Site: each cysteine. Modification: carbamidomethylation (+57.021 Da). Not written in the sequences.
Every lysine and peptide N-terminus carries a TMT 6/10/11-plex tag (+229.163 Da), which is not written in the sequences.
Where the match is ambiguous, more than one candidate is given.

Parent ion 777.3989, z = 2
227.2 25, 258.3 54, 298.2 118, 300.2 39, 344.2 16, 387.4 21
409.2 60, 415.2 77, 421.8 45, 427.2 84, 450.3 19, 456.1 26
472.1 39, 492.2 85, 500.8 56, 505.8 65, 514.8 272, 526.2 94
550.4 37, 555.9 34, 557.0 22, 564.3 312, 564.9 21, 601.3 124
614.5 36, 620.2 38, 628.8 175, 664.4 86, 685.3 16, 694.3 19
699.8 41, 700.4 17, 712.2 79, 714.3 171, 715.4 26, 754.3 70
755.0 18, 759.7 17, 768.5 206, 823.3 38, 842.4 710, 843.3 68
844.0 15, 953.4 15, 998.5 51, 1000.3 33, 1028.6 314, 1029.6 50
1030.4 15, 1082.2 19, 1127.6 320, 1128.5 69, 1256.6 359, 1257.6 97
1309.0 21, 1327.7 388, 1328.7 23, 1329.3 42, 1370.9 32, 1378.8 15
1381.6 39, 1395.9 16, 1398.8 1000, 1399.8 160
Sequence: NQELQWVEAAH
How sure: secure
Mass error: -0.3 ppm | Share of listed intensity explained: 69% | Source protein: Band 3 anion transport protein (Slc4a1, P04919) | Protein's organism: Mus musculus | Stretches of unproven order: Q2-E3
Peak labels: 227.2 [y2]; 298.2 [y3]; 344.2 [b1]; 409.2 [y4-H2O]; 427.2 [y4]; 526.2 [y5]; 601.3 [b3]; 712.2 [y6]; 714.3 [b4]; 715.4 [b4 M+1]; 768.5 [prec-H2O++]; 823.3 [y7-NH3]; 842.4 [b5]; 843.3 [b5 M+1]; 1028.6 [b6]; 1029.6 [b6 M+1]; 1127.6 [b7]; 1128.5 [b7 M+1]; 1256.6 [b8]; 1257.6 [b8 M+1]; 1327.7 [b9]; 1328.7 [b9 M+1]; 1398.8 [b10]; 1399.8 [b10 M+1]

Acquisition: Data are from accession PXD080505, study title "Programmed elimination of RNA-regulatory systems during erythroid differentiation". Organisms in this study: Homo sapiens and Mus musculus. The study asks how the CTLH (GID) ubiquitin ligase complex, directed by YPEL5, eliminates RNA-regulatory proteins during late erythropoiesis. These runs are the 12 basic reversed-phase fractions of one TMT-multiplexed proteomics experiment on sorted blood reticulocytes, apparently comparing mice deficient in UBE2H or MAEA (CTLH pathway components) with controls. The sample: material: sorted blood reticulocytes; method: TMT multiplexed, SPS-MS3 with FAIMS; fraction: BPRP fraction 08. The protein sample was treated with trypsin for digestion. Fragmentation method: CID. Fragment tolerance: 0.5 m/z.